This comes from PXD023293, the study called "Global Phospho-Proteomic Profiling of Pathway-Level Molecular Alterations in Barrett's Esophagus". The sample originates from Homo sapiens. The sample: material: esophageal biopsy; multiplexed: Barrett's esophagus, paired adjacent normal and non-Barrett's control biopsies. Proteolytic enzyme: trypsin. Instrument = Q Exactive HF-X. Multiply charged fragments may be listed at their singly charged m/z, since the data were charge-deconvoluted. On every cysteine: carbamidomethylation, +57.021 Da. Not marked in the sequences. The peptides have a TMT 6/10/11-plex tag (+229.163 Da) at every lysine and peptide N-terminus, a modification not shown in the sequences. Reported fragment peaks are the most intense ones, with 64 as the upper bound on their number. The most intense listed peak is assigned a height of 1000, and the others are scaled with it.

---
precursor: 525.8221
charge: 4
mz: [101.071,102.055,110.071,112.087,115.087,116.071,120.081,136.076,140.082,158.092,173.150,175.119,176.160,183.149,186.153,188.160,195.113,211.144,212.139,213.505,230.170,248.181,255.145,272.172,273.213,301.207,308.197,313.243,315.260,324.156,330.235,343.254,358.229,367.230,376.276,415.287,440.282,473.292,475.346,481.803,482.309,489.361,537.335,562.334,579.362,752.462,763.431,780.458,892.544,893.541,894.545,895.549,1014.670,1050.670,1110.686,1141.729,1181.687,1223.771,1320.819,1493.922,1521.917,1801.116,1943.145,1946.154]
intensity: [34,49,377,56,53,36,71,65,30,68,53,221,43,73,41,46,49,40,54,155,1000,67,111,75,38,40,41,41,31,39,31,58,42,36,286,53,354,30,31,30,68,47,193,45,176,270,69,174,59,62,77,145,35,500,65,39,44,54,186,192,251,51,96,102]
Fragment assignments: {"Imm-E": 102.055, "Imm-R-NH3": 112.087, "y1-NH3": 158.092, "y1": 175.119, "intact tag": 230.170, "y2-NH3": 255.145, "y2": 272.172, "a1": 273.213, "b1": 301.207, "internal-PPL": 308.197, "internal-PPE": 324.156, "b2-NH3": 440.282, "y4": 482.309, "b3-NH3": 537.335, "y5-NH3": 562.334, "y5": 579.362, "b10-H2O²⁺": 752.462, "b5-NH3": 763.431, "b5": 780.458, "y8": 1110.686, "y9": 1223.771, "y10": 1320.819, "a10": 1493.922, "b10": 1521.917}
Sequence: ARPPEPLSSKPPLPR [firm]
Modifications: only the fixed ones
Error: -1.3 ppm
Share of listed intensity explained: 54%
Backbone bonds with an ion: 8 of 14
Protein: CRACD-like protein (CRACDL, Q6NV74)
Location: 750-764
Residues the ladder does not order: R2-E5, S8-K10, P12-L13